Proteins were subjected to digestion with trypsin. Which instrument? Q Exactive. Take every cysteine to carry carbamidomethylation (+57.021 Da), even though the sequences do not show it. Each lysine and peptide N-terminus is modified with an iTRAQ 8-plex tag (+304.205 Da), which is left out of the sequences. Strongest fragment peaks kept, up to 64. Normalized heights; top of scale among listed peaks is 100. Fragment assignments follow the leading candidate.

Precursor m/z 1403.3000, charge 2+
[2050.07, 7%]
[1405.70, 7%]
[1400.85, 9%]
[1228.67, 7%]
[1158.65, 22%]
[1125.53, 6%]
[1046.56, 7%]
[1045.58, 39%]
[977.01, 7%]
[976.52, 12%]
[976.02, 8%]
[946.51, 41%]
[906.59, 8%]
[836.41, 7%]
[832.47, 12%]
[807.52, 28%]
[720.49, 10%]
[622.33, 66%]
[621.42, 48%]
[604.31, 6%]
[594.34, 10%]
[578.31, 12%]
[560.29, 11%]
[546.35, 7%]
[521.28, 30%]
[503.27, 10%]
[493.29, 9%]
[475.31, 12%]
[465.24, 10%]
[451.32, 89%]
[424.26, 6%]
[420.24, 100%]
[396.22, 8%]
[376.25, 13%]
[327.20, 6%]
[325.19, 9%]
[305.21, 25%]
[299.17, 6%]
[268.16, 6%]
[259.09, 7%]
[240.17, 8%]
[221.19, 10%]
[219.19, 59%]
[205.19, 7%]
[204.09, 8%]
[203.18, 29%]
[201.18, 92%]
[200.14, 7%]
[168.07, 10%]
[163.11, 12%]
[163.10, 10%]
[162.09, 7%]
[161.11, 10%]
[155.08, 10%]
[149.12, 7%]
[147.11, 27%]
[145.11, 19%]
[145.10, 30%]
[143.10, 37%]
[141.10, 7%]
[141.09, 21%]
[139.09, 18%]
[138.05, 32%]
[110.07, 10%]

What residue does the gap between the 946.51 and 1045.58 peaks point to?
Observed difference: 99.07. Matching residue: valine (V). Residue mass: 99.07.

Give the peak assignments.
155.08	internal PG
268.16	internal PGI
305.21	whole tag
325.19	internal PLN
327.20	internal LNV
396.22	internal PGIQ
420.24	b1
451.32	y1
493.29	a2
503.27	b2-H2O
521.28	b2
594.34	a3
604.31	b3-H2O
621.42	y3
622.33	b3
720.49	y4
807.52	y5
832.47	b5
906.59	y6
946.51	b6
1045.58	b7
1158.65	b8
1400.85	y11

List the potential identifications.
DTTPLNVLCSPGIQVVSVGIK [99%]

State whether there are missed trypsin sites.
No.

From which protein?
Collagen alpha-1(VI) chain (COL6A1, P12109), residues 737 to 757.